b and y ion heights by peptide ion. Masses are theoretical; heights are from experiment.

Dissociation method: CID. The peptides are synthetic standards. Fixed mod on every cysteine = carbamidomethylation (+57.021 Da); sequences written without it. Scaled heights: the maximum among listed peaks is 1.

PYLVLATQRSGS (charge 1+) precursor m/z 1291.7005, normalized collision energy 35
374.207 = 0.150 "b3"
406.204 = 0.030 "y4"
473.276 = 0.280 "b4"
534.263 = 0.060 "y5"
586.360 = 0.320 "b5"
635.311 = 0.080 "y6"
657.397 = 0.330 "b6"
706.348 = 0.150 "y7"
758.445 = 0.120 "b7"
819.432 = 0.130 "y8"
886.503 = 0.150 "b8"
918.500 = 0.130 "y9"
1031.584 = 0.160 "y10"
1042.604 = 1.000 "b9"
1129.636 = 0.240 "b10"
1186.658 = 0.780 "b11"
1194.648 = 0.110 "y11"

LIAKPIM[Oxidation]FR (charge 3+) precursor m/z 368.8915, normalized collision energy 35
227.175 = 0.120 "b2"
340.183 = 0.010 "y5^2+"
404.231 = 0.010 "y6^2+"
439.749 = 1.000 "y7^2+"
496.292 = 0.070 "y8^2+"
679.360 = 0.070 "y5"

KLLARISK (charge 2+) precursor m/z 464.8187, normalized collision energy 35
234.145 = 0.032 "y2"
242.186 = 0.127 "b2"
344.229 = 0.032 "y6^2+"
347.229 = 0.048 "y3"
348.250 = 0.016 "b6^2+"
355.270 = 0.079 "b3"
391.766 = 0.079 "b7^2+"
400.771 = 1.000 "y7^2+"
426.307 = 0.032 "b4"
503.330 = 0.048 "y4"
574.367 = 0.238 "y5"
582.409 = 0.048 "b5"
687.451 = 0.905 "y6"
695.493 = 0.048 "b6"
782.525 = 0.175 "b7"
800.535 = 0.968 "y7"

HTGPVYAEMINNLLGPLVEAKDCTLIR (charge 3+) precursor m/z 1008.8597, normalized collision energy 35
401.287 = 0.021 "y3"
428.203 = 0.010 "b8^2+"
453.247 = 0.010 "y7^2+"
488.766 = 0.052 "y8^2+"
492.257 = 0.021 "b5"
493.724 = 0.021 "b9^2+"
502.335 = 0.031 "y4"
550.266 = 0.031 "b10^2+"
553.287 = 0.021 "y9^2+"
602.821 = 0.062 "y10^2+"
607.287 = 0.021 "b11^2+"
655.320 = 0.208 "b6"
659.363 = 0.021 "y11^2+"
662.365 = 0.260 "y5"
664.309 = 0.135 "b12^2+"
707.890 = 0.510 "y12^2+"
720.851 = 0.062 "b13^2+"
726.357 = 0.052 "b7"
736.401 = 0.510 "y13^2+"
777.392 = 0.292 "y6"
792.943 = 0.115 "y14^2+"
805.903 = 0.042 "b15^2+"
849.485 = 0.042 "y15^2+"
854.430 = 0.031 "b16^2+"
855.400 = 0.115 "b8"
905.487 = 0.198 "y7"
906.506 = 0.156 "y16^2+"
910.972 = 0.083 "b17^2+"
960.506 = 0.062 "b18^2+"
963.527 = 0.312 "y17^2+"
976.524 = 0.323 "y8"
986.440 = 0.115 "b9"
1020.070 = 0.010 "y18^2+"
1025.027 = 0.021 "b19^2+"
1060.546 = 0.021 "b20^2+"
1085.590 = 0.208 "y19^2+"
1099.524 = 0.135 "b10"
1105.567 = 0.406 "y9"
1124.593 = 0.031 "b21^2+"
1150.111 = 0.083 "y20^2+"
1182.107 = 0.083 "b22^2+"
1185.630 = 0.312 "y21^2+"
1204.635 = 0.146 "y10"
1213.567 = 0.062 "b11"
1262.122 = 0.042 "b23^2+"
1312.646 = 0.021 "b24^2+"
1316.695 = 0.042 "y23^2+"
1317.719 = 0.052 "y11"
1327.610 = 0.062 "b12"
1365.222 = 0.271 "y24^2+"
1369.188 = 0.021 "b25^2+"
1393.733 = 1.000 "y25^2+"
1414.772 = 0.260 "y12"
1425.730 = 0.042 "b26^2+"
1440.694 = 0.115 "b13"
1444.256 = 0.042 "y26^2+"
1471.794 = 0.396 "y13"
1553.778 = 0.146 "b14"
1584.878 = 0.135 "y14"
1610.800 = 0.083 "b15"
1697.962 = 0.010 "y15"

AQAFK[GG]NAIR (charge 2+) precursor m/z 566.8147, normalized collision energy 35
175.119 = 0.110 "y1"
200.103 = 0.290 "b2"
271.140 = 0.240 "b3"
288.203 = 0.140 "y2"
358.214 = 0.050 "y5^2+"
359.240 = 0.130 "y3"
418.208 = 0.080 "b4"
431.748 = 0.090 "y6^2+"
467.267 = 0.700 "y7^2+"
473.283 = 0.350 "y4"
531.296 = 0.080 "y8^2+"
660.346 = 0.150 "b5"
715.421 = 0.400 "y5"
774.389 = 0.050 "b6"
845.426 = 0.130 "b7"
862.489 = 0.470 "y6"
933.526 = 1.000 "y7"
958.510 = 0.210 "b8"

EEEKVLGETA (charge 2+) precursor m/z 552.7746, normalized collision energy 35
191.103 = 0.090 "y2"
259.092 = 0.050 "b2"
359.211 = 0.180 "y7^2+"
377.167 = 0.100 "y4"
388.135 = 0.020 "b3"
393.206 = 0.020 "b7^2+"
423.732 = 0.040 "y8^2+"
457.727 = 0.020 "b8^2+"
488.253 = 0.020 "y9^2+"
490.251 = 0.170 "y5"
508.251 = 1.000 "b9^2+"
516.230 = 0.080 "b4"
589.319 = 0.040 "y6"
615.298 = 0.020 "b5"
717.414 = 0.060 "y7"
728.383 = 0.100 "b6"
785.404 = 0.010 "b7"
846.457 = 0.050 "y8"
914.447 = 0.050 "b8"
1015.494 = 0.020 "b9"

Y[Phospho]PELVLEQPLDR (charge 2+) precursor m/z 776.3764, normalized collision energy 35
290.146 = 0.020 "y2"
341.090 = 0.290 "b2"
403.230 = 0.010 "y3"
470.132 = 0.080 "b3"
500.283 = 0.530 "y4"
583.216 = 0.260 "b4"
606.335 = 0.020 "y10^2+"
628.341 = 0.360 "y5"
654.862 = 0.100 "y11^2+"
682.285 = 0.580 "b5"
757.384 = 0.550 "y6"
795.369 = 0.170 "b6"
870.468 = 1.000 "y7"
924.411 = 0.260 "b7"
969.536 = 0.640 "y8"
1052.470 = 0.330 "b8"
1082.620 = 0.180 "y9"
1149.523 = 0.010 "b9"
1211.663 = 0.060 "y10"
1262.607 = 0.040 "b10"
1308.716 = 0.020 "y11"
1377.634 = 0.050 "b11"

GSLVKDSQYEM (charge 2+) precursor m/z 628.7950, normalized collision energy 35
243.158 = 0.020 "b5^2+"
258.145 = 0.070 "b3"
279.101 = 0.110 "y2"
357.213 = 0.240 "b4"
408.217 = 0.020 "b8^2+"
442.164 = 0.300 "y3"
450.692 = 0.010 "y7^2+"
485.308 = 0.090 "b5"
489.748 = 0.140 "b9^2+"
500.226 = 0.030 "y8^2+"
554.269 = 1.000 "b10^2+"
556.768 = 0.220 "y9^2+"
570.223 = 0.100 "y4"
600.335 = 0.220 "b6"
657.255 = 0.030 "y5"
687.367 = 0.100 "b7"
772.282 = 0.150 "y6"
815.426 = 0.690 "b8"
900.377 = 0.420 "y7"
978.489 = 0.660 "b9"
999.445 = 0.170 "y8"
1107.532 = 0.540 "b10"
1112.529 = 0.020 "y9"

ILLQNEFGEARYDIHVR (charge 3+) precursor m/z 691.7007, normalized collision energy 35
227.175 = 0.050 "b2"
340.259 = 0.020 "b3"
468.318 = 0.010 "b4"
515.283 = 0.060 "y8^2+"
524.330 = 0.030 "y4"
579.804 = 0.020 "y9^2+"
582.361 = 0.020 "b5"
608.315 = 0.070 "y10^2+"
639.357 = 0.010 "y5"
681.849 = 0.140 "y11^2+"
711.404 = 0.010 "b6"
746.371 = 0.070 "y12^2+"
775.386 = 0.010 "b13^2+"
802.421 = 0.010 "y6"
803.392 = 0.370 "y13^2+"
858.472 = 0.070 "b7"
867.421 = 0.360 "y14^2+"
900.457 = 0.010 "b15^2+"
915.493 = 0.020 "b8"
923.963 = 1.000 "y15^2+"
980.505 = 0.090 "y16^2+"

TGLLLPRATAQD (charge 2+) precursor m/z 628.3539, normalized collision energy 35
262.103 = 0.050 "y2"
272.160 = 0.120 "b3"
333.140 = 0.030 "y3"
385.245 = 0.180 "b4"
434.188 = 0.020 "y4"
462.287 = 0.030 "b9^2+"
492.777 = 0.020 "y9^2+"
498.329 = 0.460 "b5"
505.225 = 0.040 "y5"
549.319 = 0.030 "y10^2+"
561.835 = 0.170 "b11^2+"
595.381 = 0.010 "b6"
661.326 = 0.050 "y6"
751.482 = 0.020 "b7"
758.379 = 1.000 "y7"
822.520 = 0.020 "b8"
871.463 = 0.270 "y8"
923.567 = 0.070 "b9"
984.547 = 0.100 "y9"
994.604 = 0.100 "b10"

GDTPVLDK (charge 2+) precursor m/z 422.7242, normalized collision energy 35
274.103 = 0.500 "b3"
336.700 = 0.500 "y6^2+"
571.345 = 1.000 "y5"
672.393 = 0.500 "y6"

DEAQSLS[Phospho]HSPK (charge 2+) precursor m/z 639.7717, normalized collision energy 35
244.166 = 0.070 "y2"
245.077 = 0.070 "b2"
316.114 = 0.040 "b3"
331.198 = 0.040 "y3"
418.189 = 0.020 "y7^2+"
444.173 = 0.020 "b4"
468.257 = 0.040 "y4"
474.677 = 0.020 "b8^2+"
482.218 = 0.020 "y8^2+"
517.737 = 0.230 "y9^2+"
531.205 = 0.050 "b5"
566.719 = 0.030 "b10^2+"
582.258 = 1.000 "y10^2+"
748.339 = 0.030 "y6"
835.371 = 0.110 "y7"
963.430 = 0.010 "y8"
1034.467 = 0.020 "y9"
1035.378 = 0.050 "b9"
1132.431 = 0.010 "b10"

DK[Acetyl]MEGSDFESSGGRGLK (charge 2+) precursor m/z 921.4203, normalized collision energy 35
286.140 = 0.070 "b2"
317.218 = 0.010 "y3"
381.217 = 0.010 "y8^2+"
417.180 = 0.100 "b3"
473.319 = 0.010 "y4"
519.272 = 0.020 "y10^2+"
530.341 = 0.030 "y5"
541.211 = 0.010 "b9^2+"
546.223 = 0.070 "b4"
587.362 = 0.070 "y6"
603.244 = 0.030 "b5"
648.813 = 0.070 "y13^2+"
656.754 = 0.020 "b12^2+"
674.394 = 0.090 "y7"
690.276 = 0.030 "b6"
713.334 = 0.060 "y14^2+"
761.426 = 0.220 "y8"
763.315 = 0.020 "b14^2+"
778.854 = 0.110 "y15^2+"
791.826 = 0.010 "b15^2+"
805.303 = 0.060 "b7"
848.368 = 0.020 "b16^2+"
863.907 = 1.000 "y16^2+"
890.469 = 0.190 "y9"
952.372 = 0.020 "b8"
1037.537 = 0.410 "y10"
1081.414 = 0.050 "b9"
1152.564 = 0.080 "y11"
1168.446 = 0.020 "b10"
1239.596 = 0.060 "y12"
1296.618 = 0.230 "y13"
1425.661 = 0.100 "y14"
1525.622 = 0.030 "b14"
1556.701 = 0.040 "y15"
1695.728 = 0.040 "b16"